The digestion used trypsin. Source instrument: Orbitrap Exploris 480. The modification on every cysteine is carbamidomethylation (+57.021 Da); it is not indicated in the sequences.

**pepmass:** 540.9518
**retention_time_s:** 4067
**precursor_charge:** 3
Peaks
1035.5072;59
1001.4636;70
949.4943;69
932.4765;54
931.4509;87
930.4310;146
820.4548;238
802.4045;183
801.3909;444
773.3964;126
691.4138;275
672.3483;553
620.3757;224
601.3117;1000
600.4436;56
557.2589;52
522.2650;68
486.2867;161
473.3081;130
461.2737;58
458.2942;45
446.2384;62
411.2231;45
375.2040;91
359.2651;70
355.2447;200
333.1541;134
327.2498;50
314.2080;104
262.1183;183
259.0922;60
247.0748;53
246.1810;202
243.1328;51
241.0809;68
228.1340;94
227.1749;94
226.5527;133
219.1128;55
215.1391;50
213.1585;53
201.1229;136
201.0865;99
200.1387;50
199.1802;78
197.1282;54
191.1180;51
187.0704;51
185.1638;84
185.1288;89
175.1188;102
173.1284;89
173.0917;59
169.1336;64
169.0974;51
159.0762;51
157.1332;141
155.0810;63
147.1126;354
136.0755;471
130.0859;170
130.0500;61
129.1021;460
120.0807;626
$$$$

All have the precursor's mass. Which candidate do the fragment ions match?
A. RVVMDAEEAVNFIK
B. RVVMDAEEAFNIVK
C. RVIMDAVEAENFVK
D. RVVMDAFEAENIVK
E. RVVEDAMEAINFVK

B, namely RVVMDAEEAFNIVK.

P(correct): 99%
Marked peaks: 147.11 is y1; 246.18 is y2; 359.27 is y3; 473.31 is y4; 620.38 is y5; 691.41 is y6; 820.45 is y7; 949.49 is y8; 355.24 is b3; 486.29 is b4; 601.31 is b5; 672.35 is b6; 801.39 is b7; 930.43 is b8; 1001.46 is b9; 129.10 is y1-H2O; 130.09 is y1-NH3; 932.48 is y8-NH3; 120.08 is b2-NH3++; 327.25 is a3; 773.40 is a7; 159.08 is internal-DA-CO; 173.09 is internal-AE-CO; 185.16 is internal-IV-CO; 187.07 is internal-DA; 191.12 is internal-AF-CO; 200.14 is internal-NI-CO; 201.09 is internal-AE; 213.16 is internal-IV; 219.11 is internal-AF; 228.13 is internal-NI; 241.08 is internal-EE-H2O; 247.07 is internal-MD; 259.09 is internal-EE; 262.12 is internal-FN; 333.15 is internal-AFN; 375.20 is internal-FNI; 446.24 is internal-AFNI